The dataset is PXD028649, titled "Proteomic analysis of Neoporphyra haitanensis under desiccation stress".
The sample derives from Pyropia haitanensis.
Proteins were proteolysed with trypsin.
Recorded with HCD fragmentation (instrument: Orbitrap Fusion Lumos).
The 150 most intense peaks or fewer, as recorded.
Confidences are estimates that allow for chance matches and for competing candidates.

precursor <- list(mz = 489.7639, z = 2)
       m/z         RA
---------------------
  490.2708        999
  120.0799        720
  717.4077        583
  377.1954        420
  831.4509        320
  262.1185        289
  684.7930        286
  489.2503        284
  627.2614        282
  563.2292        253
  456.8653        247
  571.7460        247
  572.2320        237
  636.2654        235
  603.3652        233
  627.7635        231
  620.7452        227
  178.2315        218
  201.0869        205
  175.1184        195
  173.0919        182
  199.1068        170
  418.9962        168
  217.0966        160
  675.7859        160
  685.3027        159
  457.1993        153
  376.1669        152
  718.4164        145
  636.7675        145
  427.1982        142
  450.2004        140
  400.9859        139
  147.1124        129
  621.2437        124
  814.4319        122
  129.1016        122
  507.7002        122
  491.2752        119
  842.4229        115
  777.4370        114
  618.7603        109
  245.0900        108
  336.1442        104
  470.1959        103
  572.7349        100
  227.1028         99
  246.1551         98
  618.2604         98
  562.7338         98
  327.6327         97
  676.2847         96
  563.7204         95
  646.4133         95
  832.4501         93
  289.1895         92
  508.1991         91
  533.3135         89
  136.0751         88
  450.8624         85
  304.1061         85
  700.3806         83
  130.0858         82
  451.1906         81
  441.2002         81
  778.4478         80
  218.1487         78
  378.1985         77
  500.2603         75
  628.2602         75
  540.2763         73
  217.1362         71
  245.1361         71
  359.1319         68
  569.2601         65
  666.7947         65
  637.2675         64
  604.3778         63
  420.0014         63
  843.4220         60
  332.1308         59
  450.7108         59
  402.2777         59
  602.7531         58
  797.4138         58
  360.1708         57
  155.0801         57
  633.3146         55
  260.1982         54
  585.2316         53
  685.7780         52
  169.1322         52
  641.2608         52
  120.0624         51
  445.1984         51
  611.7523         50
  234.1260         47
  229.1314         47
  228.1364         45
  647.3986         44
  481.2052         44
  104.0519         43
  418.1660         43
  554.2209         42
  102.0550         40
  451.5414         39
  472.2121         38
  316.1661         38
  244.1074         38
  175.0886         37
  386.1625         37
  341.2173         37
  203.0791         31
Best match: FNNLIMAR (very high)
Theoretical neutral mass: 977.5117 Da
Share of listed intensity explained: 28%
Backbone bonds with an ion: 6 of 7
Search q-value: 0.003
Protein: Uncharacterized protein (I4F81_009400, A0ACC3C9Y0)
Measured neutral mass: 977.513 Da
Cleavage: one end was not made by the enzyme
Fragment matches:
  104.0519 Imm-M
  120.0799 Imm-F
  175.1184 y1
  229.1314 y2-NH3
  234.1260 a2
  244.1074 b2-H2O
  245.0900 b2-NH3
  246.1551 y2
  262.1185 b2
  316.1661 int(IMA)
  341.2173 int(NLI)
  359.1319 b3-NH3
  360.1708 y3-NH3
  376.1669 b3
  377.1954 y3
  378.1985 y3 isotope
  472.2121 b4-NH3
  603.3652 y5
  700.3806 y6-NH3
  717.4077 y6
  718.4164 y6 isotope
  814.4319 y7-NH3
  831.4509 y7
  832.4501 y7 isotope